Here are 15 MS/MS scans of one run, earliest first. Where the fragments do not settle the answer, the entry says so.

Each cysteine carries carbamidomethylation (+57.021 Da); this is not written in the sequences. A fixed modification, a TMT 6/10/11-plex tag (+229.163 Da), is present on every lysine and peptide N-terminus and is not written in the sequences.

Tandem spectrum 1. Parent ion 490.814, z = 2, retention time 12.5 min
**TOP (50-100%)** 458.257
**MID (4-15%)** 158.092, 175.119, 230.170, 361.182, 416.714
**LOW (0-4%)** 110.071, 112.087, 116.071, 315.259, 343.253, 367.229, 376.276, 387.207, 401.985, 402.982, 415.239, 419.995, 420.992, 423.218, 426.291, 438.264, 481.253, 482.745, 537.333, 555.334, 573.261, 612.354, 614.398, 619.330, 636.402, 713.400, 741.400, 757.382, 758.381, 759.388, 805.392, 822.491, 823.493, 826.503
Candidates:
1. HAVVIGR	good
Matched peaks: 110.071 is imm H, 112.087 is imm R-NH3, 158.092 is y1-NH3, 175.119 is y1, 230.170 is tag ion, 367.229 is b1, 438.264 is b2, 537.333 is b3, 614.398 is y6, 636.402 is b4

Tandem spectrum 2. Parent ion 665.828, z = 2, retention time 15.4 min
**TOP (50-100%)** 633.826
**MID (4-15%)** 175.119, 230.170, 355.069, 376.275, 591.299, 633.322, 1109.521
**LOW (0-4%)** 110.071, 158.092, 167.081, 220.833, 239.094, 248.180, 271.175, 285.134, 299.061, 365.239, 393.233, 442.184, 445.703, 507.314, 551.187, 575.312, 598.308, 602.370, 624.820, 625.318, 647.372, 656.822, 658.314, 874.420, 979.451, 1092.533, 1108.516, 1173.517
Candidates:
1. YCM[Oxidation]NSAALR	good
Matched peaks: 158.092 is y1-NH3, 175.119 is y1, 230.170 is tag ion, 271.175 is y2-NH3, 365.239 is a1, 393.233 is b1, 633.826 is prec-CH4SO(2+), 656.822 is prec-H2O(2+), 874.420 is y8-CH4SO, 979.451 is b7-CH4SO, 1092.533 is b8-CH4SO

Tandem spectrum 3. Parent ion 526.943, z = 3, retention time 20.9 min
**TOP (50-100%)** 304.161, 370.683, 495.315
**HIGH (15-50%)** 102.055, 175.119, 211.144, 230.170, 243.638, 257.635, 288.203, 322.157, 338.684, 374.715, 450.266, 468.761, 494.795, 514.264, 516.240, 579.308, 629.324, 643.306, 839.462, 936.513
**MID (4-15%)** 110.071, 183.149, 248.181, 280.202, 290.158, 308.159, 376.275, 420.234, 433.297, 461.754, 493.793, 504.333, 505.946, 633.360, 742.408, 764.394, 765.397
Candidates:
1. M[Oxidation]HEPPIIPDER	firm
Matched peaks: 102.055 is imm E, 110.071 is imm H, 175.119 is y1, 183.149 is internal-PI-CO, 211.144 is internal-PI, 230.170 is tag ion, 257.635 is b2(2+), 304.161 is y2, 322.157 is b3(2+), 370.683 is b4(2+), 420.234 is y7(2+), 450.266 is b2-CH4SO, 468.761 is y8(2+), 514.264 is b2, 516.240 is y4, 579.308 is b3-CH4SO, 629.324 is y5, 633.360 is internal-PPIIPD, 643.306 is b3, 742.408 is y6, 839.462 is y7, 936.513 is y8

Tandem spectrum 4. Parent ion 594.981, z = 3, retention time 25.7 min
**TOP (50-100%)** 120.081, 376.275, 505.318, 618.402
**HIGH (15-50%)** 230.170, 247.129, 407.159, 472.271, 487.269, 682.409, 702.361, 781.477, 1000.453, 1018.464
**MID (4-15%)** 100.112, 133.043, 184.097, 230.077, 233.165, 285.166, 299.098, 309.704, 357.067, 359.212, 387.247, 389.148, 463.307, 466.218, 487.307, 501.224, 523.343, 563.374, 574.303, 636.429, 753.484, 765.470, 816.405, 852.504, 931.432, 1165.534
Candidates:
1. EQSQNDSFIEK	firm
Matched peaks: 120.081 is imm F, 230.077 is internal-ND, 230.170 is tag ion, 309.704 is y3(2+), 359.212 is b1, 376.275 is y1, 487.269 is b2, 487.307 is y2-H2O, 505.318 is y2, 574.303 is b3, 618.402 is y3, 702.361 is b4, 765.470 is y4, 816.405 is b5, 852.504 is y5, 931.432 is b6, 1000.453 is b7-H2O, 1018.464 is b7, 1165.534 is b8

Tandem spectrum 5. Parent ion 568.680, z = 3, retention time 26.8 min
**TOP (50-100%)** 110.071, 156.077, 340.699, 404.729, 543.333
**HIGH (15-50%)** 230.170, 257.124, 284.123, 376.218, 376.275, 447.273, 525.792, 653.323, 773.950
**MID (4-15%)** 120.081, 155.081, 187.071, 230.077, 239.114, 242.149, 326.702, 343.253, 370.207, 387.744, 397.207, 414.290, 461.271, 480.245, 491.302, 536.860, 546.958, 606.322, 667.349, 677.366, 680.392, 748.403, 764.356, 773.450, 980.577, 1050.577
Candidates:
1. GAFIRPVQTEK	tentative
Matched peaks: 120.081 is imm F, 230.170 is tag ion, 376.275 is y1, 387.744 is b5(2+)

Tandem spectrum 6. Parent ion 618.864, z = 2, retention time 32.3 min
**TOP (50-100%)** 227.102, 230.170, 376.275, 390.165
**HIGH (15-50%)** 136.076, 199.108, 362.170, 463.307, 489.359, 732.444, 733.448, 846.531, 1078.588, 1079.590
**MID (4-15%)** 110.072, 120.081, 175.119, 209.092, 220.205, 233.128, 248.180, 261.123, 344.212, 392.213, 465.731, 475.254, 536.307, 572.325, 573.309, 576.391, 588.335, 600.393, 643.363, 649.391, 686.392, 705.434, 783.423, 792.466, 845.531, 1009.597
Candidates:
1. GGMILCK	firm
Matched peaks: 230.170 is tag ion, 344.212 is b2, 376.275 is y1, 475.254 is b3, 536.307 is y2, 588.335 is b4, 649.391 is y3

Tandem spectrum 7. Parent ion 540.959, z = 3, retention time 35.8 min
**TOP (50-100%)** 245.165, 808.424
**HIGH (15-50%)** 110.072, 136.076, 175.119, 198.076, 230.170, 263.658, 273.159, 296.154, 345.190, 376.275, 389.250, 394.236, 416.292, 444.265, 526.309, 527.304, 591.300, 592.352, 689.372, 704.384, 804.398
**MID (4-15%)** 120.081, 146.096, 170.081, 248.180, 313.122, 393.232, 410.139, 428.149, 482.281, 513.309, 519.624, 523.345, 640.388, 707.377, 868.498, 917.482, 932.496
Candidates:
1. DVM[Oxidation]LLDYHTLR	firm
Matched peaks: 110.072 is imm H, 136.076 is imm Y, 175.119 is y1, 230.170 is tag ion, 263.658 is y4(2+), 389.250 is y3, 444.265 is b2, 519.624 is prec-CH4SO(3+), 526.309 is y4, 527.304 is b3-CH4SO, 591.300 is b3, 640.388 is b4-CH4SO, 689.372 is y5, 704.384 is b4, 804.398 is y6, 868.498 is b6-CH4SO, 917.482 is y7, 932.496 is b6

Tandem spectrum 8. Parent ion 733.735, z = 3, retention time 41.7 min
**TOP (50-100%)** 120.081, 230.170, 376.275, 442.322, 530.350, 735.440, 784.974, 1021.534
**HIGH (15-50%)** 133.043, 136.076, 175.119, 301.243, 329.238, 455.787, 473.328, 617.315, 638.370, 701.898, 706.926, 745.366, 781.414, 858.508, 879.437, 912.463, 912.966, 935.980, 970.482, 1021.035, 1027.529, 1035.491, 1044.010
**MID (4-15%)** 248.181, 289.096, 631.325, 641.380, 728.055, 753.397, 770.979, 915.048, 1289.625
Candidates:
1. VLPTNRPYFEDFDK	good
Matched peaks: 120.081 is imm F, 136.076 is imm Y, 230.170 is tag ion, 301.243 is a1, 329.238 is b1, 376.275 is y1, 442.322 is b2, 455.787 is b6(2+), 638.370 is y3, 728.055 is prec-NH3(3+), 753.397 is y4, 781.414 is b11(2+), 879.437 is y12(2+), 912.463 is b13(2+), 912.966 is b13(2+)+i, 935.980 is y13(2+), 1289.625 is y8

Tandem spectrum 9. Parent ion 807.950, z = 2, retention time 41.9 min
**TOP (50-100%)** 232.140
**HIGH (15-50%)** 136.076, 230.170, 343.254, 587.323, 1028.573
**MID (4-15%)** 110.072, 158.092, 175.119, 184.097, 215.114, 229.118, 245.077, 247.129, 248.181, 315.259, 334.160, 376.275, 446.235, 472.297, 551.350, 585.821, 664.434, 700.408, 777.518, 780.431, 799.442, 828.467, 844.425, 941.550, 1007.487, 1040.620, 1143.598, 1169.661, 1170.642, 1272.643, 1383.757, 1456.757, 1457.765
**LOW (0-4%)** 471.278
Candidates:
1. IEDIQIVEVDGR	firm
Matched peaks: 158.092 is y1-NH3, 175.119 is y1, 215.114 is y2-NH3, 229.118 is internal-DI, 230.170 is tag ion, 232.140 is y2, 245.077 is internal-ED, 315.259 is a1, 343.254 is b1, 446.235 is y4, 472.297 is b2, 587.323 is b3, 700.408 is b4, 799.442 is prec-NH3(2+), 828.467 is b5, 941.550 is b6, 1028.573 is y9, 1040.620 is b7, 1143.598 is y10, 1169.661 is b8, 1272.643 is y11, 1383.757 is b10

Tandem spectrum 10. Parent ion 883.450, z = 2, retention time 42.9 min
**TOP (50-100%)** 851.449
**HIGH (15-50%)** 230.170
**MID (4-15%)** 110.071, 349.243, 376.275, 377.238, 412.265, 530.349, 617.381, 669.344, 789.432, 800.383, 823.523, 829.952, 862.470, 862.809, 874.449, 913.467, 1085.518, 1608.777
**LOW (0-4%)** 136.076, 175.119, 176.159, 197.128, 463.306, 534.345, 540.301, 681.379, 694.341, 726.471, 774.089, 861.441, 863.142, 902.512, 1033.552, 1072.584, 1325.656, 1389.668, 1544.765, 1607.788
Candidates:
1. FYEMLGDM[Oxidation]ASK	firm
Matched peaks: 136.076 is imm Y, 230.170 is tag ion, 349.243 is a1, 376.275 is y1, 377.238 is b1, 463.306 is y2, 534.345 is y3, 540.301 is b2, 617.381 is y4-CH4SO, 669.344 is b3, 681.379 is y4, 789.432 is y6-CH4SO, 800.383 is b4, 851.449 is prec-CH4SO(2+), 874.449 is prec-H2O(2+), 902.512 is y7-CH4SO, 913.467 is b5, 1033.552 is y8-CH4SO, 1085.518 is b7, 1325.656 is y10-CH4SO, 1389.668 is y10

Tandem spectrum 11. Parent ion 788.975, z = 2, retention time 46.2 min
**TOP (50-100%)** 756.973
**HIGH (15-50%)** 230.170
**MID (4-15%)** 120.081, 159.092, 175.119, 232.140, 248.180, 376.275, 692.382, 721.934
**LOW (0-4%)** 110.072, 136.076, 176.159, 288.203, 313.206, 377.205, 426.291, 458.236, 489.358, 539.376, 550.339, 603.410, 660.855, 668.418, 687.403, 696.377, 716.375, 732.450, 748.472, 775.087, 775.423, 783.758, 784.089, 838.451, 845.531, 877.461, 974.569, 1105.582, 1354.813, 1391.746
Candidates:
1. M[Oxidation]LLEIENLK	good
Matched peaks: 230.170 is tag ion, 376.275 is y1, 377.205 is b1, 426.291 is b2-CH4SO, 489.358 is y2, 539.376 is b3-CH4SO, 668.418 is b4-CH4SO, 732.450 is y4, 756.973 is prec-CH4SO(2+), 845.531 is y5, 974.569 is y6

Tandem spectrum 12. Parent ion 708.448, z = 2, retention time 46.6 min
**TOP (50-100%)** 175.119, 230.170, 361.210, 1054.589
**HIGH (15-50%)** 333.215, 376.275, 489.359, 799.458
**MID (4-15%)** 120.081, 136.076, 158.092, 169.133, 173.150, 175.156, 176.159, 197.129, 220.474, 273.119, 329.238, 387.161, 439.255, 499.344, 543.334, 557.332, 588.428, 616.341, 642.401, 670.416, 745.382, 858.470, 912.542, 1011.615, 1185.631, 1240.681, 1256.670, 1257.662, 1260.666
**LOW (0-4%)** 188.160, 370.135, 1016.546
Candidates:
1. VGLIELADK	good
Matched peaks: 230.170 is tag ion, 329.238 is b1, 376.275 is y1, 499.344 is b3
Probably mixed in: MPVLEIVNDR, 2+, precursor 707.90. Ions: 175.119 is y1, 557.332 is b3, 616.341 is y5, 670.416 is b4, 745.382 is y6, 799.458 is b5, 858.470 is y7, 912.542 is b6, 1011.615 is b7, 1054.589 is y9, 1240.681 is b9

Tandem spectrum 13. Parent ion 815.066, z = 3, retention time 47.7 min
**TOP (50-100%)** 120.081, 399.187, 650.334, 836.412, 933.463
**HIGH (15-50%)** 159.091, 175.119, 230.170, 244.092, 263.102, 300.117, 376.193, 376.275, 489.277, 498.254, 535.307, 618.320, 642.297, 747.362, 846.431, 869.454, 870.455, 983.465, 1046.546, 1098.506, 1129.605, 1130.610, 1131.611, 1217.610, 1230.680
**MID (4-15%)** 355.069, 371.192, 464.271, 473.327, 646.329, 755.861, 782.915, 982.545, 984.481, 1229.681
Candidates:
1. YAADWFDQGNISVEEISNR	firm
Matched peaks: 120.081 is imm F, 159.091 is imm W, 175.119 is y1, 230.170 is tag ion, 244.092 is internal-DQ, 263.102 is internal-FD, 376.193 is y3, 464.271 is b2, 489.277 is y4, 535.307 is b3, 618.320 is y5, 650.334 is b4, 747.362 is y6, 836.412 is b5, 846.431 is y7, 933.463 is y8, 1046.546 is y9, 1098.506 is b7, 1217.610 is y11

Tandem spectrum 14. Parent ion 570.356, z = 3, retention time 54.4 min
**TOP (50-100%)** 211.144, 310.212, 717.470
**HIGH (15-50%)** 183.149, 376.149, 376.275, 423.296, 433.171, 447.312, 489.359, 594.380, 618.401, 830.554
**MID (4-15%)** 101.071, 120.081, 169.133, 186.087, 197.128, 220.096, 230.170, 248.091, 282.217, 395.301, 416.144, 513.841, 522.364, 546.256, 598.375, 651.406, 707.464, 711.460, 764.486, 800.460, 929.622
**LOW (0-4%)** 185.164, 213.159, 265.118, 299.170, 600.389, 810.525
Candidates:
1. APSLIVVGEVVQLR	good
Matched peaks: 101.071 is imm Q, 230.170 is tag ion, 598.375 is b4, 711.460 is b5, 800.460 is y7, 810.525 is b6

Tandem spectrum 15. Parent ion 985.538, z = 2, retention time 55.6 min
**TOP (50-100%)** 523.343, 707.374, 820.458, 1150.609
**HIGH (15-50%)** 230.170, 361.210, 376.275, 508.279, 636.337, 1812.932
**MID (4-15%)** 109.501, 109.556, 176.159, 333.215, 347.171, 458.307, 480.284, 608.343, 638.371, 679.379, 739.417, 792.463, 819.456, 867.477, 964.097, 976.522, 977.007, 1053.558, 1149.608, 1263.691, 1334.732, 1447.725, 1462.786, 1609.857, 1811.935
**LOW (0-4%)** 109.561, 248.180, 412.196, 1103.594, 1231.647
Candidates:
1. MFQALPWQTDFK	firm
Matched peaks: 230.170 is tag ion, 333.215 is a1, 347.171 is internal-FQA, 361.210 is b1, 376.275 is y1, 412.196 is internal-PWQ, 480.284 is a2, 508.279 is b2, 523.343 is y2, 608.343 is a3, 636.337 is b3, 638.371 is y3, 679.379 is a4, 707.374 is b4, 739.417 is y4, 792.463 is a5, 820.458 is b5, 867.477 is y5, 976.522 is prec-H2O(2+), 1053.558 is y6, 1103.594 is b7, 1150.609 is y7, 1231.647 is b8, 1263.691 is y8, 1334.732 is y9, 1447.725 is b10, 1462.786 is y10, 1609.857 is y11

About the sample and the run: The sample originates from Oceanidesulfovibrio marinus. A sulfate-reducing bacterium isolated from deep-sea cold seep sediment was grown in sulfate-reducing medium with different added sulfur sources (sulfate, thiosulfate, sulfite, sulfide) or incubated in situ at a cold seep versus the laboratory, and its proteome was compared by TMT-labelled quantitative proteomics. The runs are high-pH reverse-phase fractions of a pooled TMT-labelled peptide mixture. Sample conditions: run type: fraction series; strain: CS1; material: cells. Proteins were subjected to digestion with trypsin. MS/MS on Q Exactive Plus, fragmentation by HCD.